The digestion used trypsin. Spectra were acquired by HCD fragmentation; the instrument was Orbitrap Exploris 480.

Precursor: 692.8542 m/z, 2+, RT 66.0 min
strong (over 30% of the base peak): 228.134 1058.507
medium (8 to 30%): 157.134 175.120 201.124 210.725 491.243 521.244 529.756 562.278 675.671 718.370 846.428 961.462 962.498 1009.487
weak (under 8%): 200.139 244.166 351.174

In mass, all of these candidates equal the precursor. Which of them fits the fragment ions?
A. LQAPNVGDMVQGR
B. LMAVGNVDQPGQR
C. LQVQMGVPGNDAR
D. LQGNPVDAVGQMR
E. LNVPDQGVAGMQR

(E)
b and y ions matched: 1 for A, 1 for B, 1 for C, 2 for D and 9 for E.

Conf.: very high, 99%
Ion assignments:
1058.507 y10
228.134 b2
529.756 y10 2+
846.428 y8
562.278 y5
718.370 y7
961.462 y9
175.120 y1
491.243 y4
521.244 y10-NH3 2+
200.139 a2
351.174 y7-NH3 2+